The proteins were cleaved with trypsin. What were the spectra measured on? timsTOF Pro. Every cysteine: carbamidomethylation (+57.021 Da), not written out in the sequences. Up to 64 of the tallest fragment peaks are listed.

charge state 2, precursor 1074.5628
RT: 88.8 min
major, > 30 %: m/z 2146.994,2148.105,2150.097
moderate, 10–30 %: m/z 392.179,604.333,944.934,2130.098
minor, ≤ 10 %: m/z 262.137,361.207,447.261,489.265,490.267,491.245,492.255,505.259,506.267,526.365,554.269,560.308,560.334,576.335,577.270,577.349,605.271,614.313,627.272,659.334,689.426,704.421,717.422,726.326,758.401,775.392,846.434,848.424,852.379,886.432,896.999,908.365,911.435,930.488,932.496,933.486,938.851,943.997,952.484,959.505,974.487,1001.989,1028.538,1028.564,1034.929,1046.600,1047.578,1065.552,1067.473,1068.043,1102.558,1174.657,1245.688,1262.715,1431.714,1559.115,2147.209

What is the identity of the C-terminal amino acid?
Lysine, i.e. K.

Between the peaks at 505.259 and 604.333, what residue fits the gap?
Delta = 99.074; match: valine (V) (residue mass 99.068).

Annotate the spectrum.
m/z 262.137: y2
m/z 361.207: y3
m/z 392.179: b3
m/z 489.265: y4
m/z 505.259: b4
m/z 560.308: y5
m/z 576.335: a5
m/z 604.333: b5
m/z 689.426: a6
m/z 717.422: b6
m/z 775.392: y7
m/z 846.434: y8
m/z 933.486: b8
m/z 974.487: y9
m/z 1028.564: b9-H2O
m/z 1065.552: parent-H2O^2
m/z 1102.558: y10
m/z 1174.657: b10
m/z 1431.714: y13
m/z 2148.105: parent

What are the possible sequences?
YLDIVLDTLQQASQAQVDK - 0.99

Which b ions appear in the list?
b3, b4, b5, b6, b8 and b10.